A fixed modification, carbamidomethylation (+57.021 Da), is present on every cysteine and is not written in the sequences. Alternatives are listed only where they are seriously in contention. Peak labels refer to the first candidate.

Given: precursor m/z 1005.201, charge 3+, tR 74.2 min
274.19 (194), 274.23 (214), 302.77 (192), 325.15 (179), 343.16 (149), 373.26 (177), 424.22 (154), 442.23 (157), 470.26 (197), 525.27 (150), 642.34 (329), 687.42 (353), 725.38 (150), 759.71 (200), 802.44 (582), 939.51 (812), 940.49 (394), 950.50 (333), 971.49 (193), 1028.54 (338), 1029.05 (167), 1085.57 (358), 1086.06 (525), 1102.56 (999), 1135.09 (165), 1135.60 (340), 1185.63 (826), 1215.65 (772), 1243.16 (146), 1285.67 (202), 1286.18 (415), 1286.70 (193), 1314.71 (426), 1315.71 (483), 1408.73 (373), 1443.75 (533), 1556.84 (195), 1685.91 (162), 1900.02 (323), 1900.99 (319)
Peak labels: 274.19: y(2)+ +VR; 373.26: y(3)+ +V; 687.42: y(6)+ +NTV; 802.44: y(7)+ +D; 939.51: y(8)+ +H; 470.26: y(8)++; 1243.16: y(22)++; 1286.70: y(23)++ +S; 442.23: b(5)+; 642.34: b(7)+ +SI; 424.22: b(5)-H2O+; 725.38: b(8)-H2O+; 1029.05: b(20)-H2O++; 325.15: int. VS[Formyl]Q-H2O; 343.16: int. VS[Formyl]Q
Peptide: VPSSASITVNGVS[Formyl]QQLEVLHHDNTVVVR
Chance of being right: 30%
Also possible: anything else (prob. 70%)

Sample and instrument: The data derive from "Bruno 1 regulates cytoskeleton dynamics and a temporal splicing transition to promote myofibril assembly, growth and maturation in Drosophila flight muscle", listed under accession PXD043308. The sample comes from Drosophila melanogaster. Recorded for this sample: material: flight muscle. Proteins were proteolysed with trypsin. For these measurements the instrument was Q Exactive HF and fragmentation was done by HCD.